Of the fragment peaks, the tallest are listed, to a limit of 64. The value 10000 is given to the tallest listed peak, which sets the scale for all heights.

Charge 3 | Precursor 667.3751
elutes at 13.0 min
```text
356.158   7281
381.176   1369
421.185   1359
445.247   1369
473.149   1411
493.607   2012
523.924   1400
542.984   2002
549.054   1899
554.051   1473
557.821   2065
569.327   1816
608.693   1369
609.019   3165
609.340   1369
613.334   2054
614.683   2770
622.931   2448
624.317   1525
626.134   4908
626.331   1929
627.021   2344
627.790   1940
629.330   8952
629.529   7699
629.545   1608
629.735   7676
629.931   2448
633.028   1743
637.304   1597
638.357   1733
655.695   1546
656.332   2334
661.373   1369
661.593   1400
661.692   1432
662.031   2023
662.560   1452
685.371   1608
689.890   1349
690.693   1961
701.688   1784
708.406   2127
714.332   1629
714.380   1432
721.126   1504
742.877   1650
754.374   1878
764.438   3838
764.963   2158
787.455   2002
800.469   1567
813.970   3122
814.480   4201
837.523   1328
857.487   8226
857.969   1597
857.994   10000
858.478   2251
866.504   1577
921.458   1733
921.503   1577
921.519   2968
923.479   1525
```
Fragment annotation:
mz,ion
613.33,y_5
764.44,y_13^2
813.97,y_14^2
857.49,y_15^2
921.52,y_16^2
614.68,y_16^3
638.36,y_17^3
356.16,b_4-H2O
629.33,b_12-NH3^2
685.37,b_13-H2O^2
661.37,p-H2O^3
661.69,p-NH3^3
662.03,p-NH3^3+i
814.48,y_14^2+i
857.99,y_15^2+i
Top hit: SAQSVLDSKVMKIKSKHN [0.90]
Modified residues: none
Chemical formula: C85H150N26O27S
Backbone bonds with an ion: 6 of 17
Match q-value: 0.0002
Observed mass: 1999.103 Da
Order not fixed by the main ion series: L6-I13, K14-N18

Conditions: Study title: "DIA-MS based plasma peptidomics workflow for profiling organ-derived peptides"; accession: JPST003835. The sample was taken from Mus musculus. Experimental condition: material: liver; extract: endogenous peptide extract. Measurement was carried out with no protease digestion. Instrument | timsTOF HT.